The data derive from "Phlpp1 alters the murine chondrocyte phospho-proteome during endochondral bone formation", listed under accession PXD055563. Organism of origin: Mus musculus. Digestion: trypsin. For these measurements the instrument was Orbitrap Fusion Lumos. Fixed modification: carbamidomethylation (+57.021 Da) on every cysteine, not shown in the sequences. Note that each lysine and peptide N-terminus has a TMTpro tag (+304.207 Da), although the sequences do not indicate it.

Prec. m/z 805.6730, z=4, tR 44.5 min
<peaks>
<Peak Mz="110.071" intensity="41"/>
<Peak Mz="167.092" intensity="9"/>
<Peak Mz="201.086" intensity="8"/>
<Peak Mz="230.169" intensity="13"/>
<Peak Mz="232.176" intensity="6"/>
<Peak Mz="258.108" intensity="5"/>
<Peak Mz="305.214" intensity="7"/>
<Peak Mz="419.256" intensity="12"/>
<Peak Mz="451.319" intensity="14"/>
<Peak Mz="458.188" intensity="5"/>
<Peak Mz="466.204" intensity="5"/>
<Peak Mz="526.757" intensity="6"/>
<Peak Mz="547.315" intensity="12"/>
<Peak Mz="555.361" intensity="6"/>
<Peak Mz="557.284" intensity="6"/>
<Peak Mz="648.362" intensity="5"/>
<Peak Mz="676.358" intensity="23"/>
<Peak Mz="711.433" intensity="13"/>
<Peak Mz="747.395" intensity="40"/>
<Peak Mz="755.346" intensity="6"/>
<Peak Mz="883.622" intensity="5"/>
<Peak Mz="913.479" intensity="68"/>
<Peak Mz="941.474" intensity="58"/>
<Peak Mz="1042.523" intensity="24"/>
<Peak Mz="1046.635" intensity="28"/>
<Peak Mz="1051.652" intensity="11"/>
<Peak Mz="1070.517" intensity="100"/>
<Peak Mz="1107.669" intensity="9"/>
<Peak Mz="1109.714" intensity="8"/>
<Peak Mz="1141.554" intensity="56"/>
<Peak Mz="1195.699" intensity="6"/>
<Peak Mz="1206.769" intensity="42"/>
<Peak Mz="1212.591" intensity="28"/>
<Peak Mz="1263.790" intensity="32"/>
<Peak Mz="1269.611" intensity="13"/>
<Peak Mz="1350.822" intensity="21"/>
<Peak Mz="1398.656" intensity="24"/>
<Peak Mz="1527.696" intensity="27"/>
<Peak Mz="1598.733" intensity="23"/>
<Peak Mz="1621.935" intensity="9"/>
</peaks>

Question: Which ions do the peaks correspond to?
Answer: imm. H (110.071) | internal-EA (201.086) | internal-QE (258.108) | cleaved tag (305.214) | b1 (419.256) | y1 (451.319) | b7-H2O++ (526.757) | b2 (547.315) | y4++ (555.361) | a3 (648.362) | b3 (676.358) | y8++ (711.433) | b4 (747.395) | b12-H2O++ (755.346) | y2 (883.622) | a6 (913.479) | b6 (941.474) | a7 (1042.523) | b7 (1070.517) | y4 (1109.714) | b8 (1141.554) | y5 (1206.769) | b9 (1212.591) | y6 (1263.790) | b10 (1269.611) | y7 (1350.822) | b11 (1398.656) | b12 (1527.696) | b13 (1598.733) | y10 (1621.935)

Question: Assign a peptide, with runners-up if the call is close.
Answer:
1. NQEAGHEAAGEEAAEASGPPEKK - very high

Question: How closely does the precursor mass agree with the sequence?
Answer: By calculation the m/z is 805.6729, which means an error of +0.1 ppm.

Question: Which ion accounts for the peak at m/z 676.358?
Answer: m/z 676.358 is identified as b3, representing the first 3 residues (NQE), charge 1+.

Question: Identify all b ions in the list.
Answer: b1, b2, b3, b4, b6, b7, b8, b9, b10, b11, b12 and b13.